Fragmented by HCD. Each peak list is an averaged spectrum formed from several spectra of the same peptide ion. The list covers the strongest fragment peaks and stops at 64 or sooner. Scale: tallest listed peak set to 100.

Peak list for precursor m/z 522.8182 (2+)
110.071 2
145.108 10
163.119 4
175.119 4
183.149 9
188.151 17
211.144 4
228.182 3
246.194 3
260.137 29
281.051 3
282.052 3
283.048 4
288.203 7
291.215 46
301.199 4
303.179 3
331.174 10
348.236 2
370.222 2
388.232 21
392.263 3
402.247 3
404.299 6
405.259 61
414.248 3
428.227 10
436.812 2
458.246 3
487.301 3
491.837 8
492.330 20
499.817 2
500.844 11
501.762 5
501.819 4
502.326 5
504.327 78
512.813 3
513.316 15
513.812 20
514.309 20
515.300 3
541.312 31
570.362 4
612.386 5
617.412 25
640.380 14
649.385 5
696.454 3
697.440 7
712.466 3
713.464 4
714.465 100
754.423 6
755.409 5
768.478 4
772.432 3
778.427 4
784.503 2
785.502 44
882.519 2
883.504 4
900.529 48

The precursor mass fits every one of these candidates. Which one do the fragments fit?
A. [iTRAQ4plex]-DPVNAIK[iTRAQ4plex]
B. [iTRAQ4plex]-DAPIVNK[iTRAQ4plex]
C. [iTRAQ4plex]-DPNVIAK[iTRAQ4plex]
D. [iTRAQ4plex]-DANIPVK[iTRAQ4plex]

[iTRAQ4plex]-DAPIVNK[iTRAQ4plex] (B). The number of matched b and y ions is 5 for A, 12 for B, 4 for C and 6 for D.

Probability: 99%
Fragment ions: {"whole tag": 145.108, "int(PI-CO)": 183.149, "int(PI)": 211.144, "b1": 260.137, "y1": 291.215, "a2": 303.179, "b2": 331.174, "y2-NH3": 388.232, "y2": 405.259, "b3": 428.227, "y3-NH3": 487.301, "y3": 504.327, "a4": 513.316, "precursor-H2O^2": 513.812, "precursor-NH3^2": 514.309, "b4": 541.312, "a5": 612.386, "y4": 617.412, "b5": 640.380, "y5-NH3": 697.440, "y5": 714.465, "b6": 754.423, "y6-NH3": 768.478, "y6": 785.502}